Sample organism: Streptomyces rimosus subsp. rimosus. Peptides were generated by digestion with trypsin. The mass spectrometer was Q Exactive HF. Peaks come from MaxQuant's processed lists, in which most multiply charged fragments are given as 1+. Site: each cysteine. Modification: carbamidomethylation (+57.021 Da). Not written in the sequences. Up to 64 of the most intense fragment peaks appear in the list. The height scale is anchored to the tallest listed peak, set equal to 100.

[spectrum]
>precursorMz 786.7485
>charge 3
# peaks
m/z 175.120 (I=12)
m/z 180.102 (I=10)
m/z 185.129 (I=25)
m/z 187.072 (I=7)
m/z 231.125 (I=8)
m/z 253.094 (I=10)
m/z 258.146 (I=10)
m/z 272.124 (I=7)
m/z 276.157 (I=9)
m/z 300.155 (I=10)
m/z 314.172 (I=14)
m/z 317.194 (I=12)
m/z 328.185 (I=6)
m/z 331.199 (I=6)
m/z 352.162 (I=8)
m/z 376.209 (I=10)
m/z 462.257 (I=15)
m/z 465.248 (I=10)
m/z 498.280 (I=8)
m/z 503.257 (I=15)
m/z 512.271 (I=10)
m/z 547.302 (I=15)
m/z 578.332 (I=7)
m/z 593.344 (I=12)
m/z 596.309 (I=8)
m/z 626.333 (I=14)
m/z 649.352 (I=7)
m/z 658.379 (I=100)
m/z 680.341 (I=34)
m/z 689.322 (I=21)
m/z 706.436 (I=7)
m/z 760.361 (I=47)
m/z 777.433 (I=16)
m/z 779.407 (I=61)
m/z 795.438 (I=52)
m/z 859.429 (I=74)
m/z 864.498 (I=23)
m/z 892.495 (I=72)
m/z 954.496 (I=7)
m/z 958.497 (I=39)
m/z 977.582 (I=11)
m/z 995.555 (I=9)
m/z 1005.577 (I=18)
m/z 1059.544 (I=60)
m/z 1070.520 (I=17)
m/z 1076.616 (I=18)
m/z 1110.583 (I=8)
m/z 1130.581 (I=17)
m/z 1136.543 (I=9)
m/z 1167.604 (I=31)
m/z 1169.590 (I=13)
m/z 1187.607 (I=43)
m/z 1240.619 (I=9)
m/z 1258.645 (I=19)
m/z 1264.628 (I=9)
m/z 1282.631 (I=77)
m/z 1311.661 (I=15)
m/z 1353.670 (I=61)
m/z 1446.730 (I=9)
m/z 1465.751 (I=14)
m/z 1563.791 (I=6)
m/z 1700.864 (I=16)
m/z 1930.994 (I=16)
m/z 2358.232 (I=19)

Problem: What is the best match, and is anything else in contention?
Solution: DAIKHDVILAN[Deamidated]GDTVHPVSVEK
Conf.: 99%

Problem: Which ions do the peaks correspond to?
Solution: {"int(AI)": 185.129, "b(2)": 187.072, "int(HD)": 253.094, "y(2)-H2O": 258.146, "y(2)": 276.157, "b(3)": 300.155, "int(DVI)": 328.185, "int(HDV)": 352.162, "y(4)": 462.257, "int(HDVI)": 465.248, "y(9) 2+": 498.280, "int(PVSVE)": 512.271, "b(5)-H2O": 547.302, "y(6)": 658.379, "b(6)": 680.341, "y(7)-H2O": 777.433, "b(7)": 779.407, "y(7)": 795.438, "a(8)": 864.498, "b(8)": 892.495, "a(9)": 977.582, "y(9)": 995.555, "b(9)": 1005.577, "b(10)": 1076.616, "y(10)": 1110.583, "y(11)": 1167.604, "y(12)-H2O": 1264.628, "y(12)": 1282.631, "y(13)": 1353.670, "b(14)-H2O": 1446.730, "b(16)": 1700.864, "y(18)": 1930.994, "prec": 2358.232}

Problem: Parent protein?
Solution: Bifunctional IPC transferase and DIPP synthase (spsI2, A0ABY3YVY7), residues 98 to 119.